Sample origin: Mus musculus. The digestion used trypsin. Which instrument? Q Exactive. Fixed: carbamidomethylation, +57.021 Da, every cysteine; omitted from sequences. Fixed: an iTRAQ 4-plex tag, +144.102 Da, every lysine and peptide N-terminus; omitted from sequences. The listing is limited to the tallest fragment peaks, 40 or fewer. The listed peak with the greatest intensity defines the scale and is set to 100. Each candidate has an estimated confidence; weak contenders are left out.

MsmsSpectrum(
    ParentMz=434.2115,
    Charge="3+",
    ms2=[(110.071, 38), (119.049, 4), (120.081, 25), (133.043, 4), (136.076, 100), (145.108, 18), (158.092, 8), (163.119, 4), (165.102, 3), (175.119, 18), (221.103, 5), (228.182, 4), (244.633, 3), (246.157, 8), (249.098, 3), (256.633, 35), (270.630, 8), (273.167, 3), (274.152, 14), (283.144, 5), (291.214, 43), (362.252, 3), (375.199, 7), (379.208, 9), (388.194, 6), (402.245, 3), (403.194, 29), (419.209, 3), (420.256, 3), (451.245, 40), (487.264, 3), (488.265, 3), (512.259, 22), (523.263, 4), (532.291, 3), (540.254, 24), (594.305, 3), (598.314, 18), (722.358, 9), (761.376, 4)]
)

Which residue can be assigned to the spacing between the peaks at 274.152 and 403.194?
Gap 129.042: glutamate (E), residue mass 129.043.

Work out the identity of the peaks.
291.214 [y_1 +K], 451.245 [y_2 +C], 598.314 [y_3 +F], 761.376 [y_4 +Y], 274.152 [b_1 +E], 403.194 [b_2 +E], 540.254 [b_3 +H], 270.630 [b_3²⁺], 246.157 [a_1], 375.199 [a_2], 512.259 [a_3], 110.071 [immonium H], 120.081 [immonium F], 133.043 [immonium C(cam)], 136.076 [immonium Y], 145.108 [tag ion]

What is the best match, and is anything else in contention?
EEHYFCK (very high)